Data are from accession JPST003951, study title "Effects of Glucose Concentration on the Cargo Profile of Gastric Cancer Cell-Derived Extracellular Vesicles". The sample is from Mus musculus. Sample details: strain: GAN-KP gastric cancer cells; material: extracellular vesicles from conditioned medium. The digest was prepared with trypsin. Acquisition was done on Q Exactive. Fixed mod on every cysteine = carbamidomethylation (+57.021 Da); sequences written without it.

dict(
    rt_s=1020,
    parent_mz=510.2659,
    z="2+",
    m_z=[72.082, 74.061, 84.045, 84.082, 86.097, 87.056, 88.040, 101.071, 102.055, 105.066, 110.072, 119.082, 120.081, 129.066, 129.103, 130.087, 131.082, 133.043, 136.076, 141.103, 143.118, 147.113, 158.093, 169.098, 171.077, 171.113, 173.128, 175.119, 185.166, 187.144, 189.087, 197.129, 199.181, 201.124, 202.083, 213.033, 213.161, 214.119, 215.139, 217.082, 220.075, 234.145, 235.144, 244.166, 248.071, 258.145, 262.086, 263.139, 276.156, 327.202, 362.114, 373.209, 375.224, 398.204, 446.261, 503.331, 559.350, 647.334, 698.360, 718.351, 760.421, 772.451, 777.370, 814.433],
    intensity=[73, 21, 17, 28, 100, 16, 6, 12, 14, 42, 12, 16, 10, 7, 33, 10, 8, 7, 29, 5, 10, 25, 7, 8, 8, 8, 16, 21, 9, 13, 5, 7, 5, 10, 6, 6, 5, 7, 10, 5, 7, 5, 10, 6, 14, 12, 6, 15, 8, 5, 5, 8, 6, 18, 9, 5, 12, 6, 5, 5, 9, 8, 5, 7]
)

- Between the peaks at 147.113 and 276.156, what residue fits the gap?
  The two peaks differ by 129.043; this matches glutamate (E), residue mass 129.043.

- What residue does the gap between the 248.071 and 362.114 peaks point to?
  The gap equals 114.043 and corresponds to asparagine (N), which has a residue mass of 114.043.

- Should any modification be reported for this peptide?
  No.

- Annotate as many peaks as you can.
  y1 (147.113), y2 (276.156), y3 (375.224), y4 (446.261), y5 (559.350), y7 (772.451), b2 (248.071), b3 (362.114), y1-H2O (129.103), y1-NH3 (130.087), y2-H2O (258.145), a2 (220.075), internal NVL (327.202), imm(V) (72.082), imm(E-H2O) (84.045), imm(K-NH3) (84.082), imm(L/I) (86.097), imm(N) (87.056), imm(E) (102.055), imm(C(cam)) (133.043)

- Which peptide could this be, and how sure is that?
  SCNVLAVEK - 99%

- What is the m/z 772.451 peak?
  Assignment for m/z 772.451: y7, i.e. the last 7 residues (NVLAVEK), charge 1+.

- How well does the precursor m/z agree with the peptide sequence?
  The theoretical m/z is 510.2631, which gives an error of +5.4 ppm.

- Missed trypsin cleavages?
  No, none.